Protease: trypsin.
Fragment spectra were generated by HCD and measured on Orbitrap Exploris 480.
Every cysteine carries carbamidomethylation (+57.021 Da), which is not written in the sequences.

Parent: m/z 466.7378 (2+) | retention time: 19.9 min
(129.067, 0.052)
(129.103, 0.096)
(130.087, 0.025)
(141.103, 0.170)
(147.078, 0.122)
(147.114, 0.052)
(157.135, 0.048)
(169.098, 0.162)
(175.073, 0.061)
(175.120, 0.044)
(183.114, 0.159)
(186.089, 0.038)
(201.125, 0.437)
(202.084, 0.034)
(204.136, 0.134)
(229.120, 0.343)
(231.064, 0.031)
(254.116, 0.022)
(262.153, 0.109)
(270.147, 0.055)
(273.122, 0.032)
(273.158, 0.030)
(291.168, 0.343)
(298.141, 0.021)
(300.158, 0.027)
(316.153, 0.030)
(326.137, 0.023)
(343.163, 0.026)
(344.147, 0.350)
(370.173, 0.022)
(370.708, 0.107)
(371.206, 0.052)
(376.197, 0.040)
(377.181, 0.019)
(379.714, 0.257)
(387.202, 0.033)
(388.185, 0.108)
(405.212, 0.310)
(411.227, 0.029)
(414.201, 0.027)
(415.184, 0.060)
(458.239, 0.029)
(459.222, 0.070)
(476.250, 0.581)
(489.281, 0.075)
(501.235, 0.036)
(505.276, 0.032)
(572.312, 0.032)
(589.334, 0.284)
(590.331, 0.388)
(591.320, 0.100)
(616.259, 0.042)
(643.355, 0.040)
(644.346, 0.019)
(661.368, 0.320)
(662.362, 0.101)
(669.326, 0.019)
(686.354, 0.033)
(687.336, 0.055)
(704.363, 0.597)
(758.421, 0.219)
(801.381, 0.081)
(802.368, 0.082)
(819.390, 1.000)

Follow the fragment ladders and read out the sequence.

The neutral mass is 931.461 Da for the 2+ precursor at m/z 466.7378.

The y-ion series, read from the C-terminus, with a start of 19.018 (water plus a proton):
y1 147.114: +128.096 = K
y2 204.136: +57.022 = G
y3 291.168: +87.032 = S
y4 405.212: +114.044 = N
y5 476.250: +71.038 = A
y6 589.334: +113.084 = L/I
y7 704.363: +115.029 = D
y8 819.390: +115.027 = D
The whole peptide (MH+) lies 113.08 above the last y ion, matching L/I

b ladder, starting at 1.007 for a proton, read from the N-terminus:
b2 229.120: +228.113 = a gap consistent with D + L/I, or E + V, or M + P
b3 344.147: +115.027 = D

The peptide that matches is IDDIANSGK, with a calculated mass of 931.461 Da. Telling L from I takes more than these masses.

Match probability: 0.99
Labelled peaks:
147.114,y1
204.136,y2
291.168,y3
405.212,y4
476.250,y5
589.334,y6
704.363,y7
819.390,y8
229.120,b2
344.147,b3
129.103,y1-H2O
130.087,y1-NH3
273.158,y3-H2O
387.202,y4-H2O
388.185,y4-NH3
458.239,y5-H2O
459.222,y5-NH3
572.312,y6-NH3
686.354,y7-H2O
687.336,y7-NH3
801.381,y8-H2O
802.368,y8-NH3
326.137,b3-H2O
201.125,a2
316.153,a3
186.089,int AN
202.084,int NS
231.064,int DD
273.122,int ANS
300.158,int DIA
414.201,int DIAN
415.184,int DDIA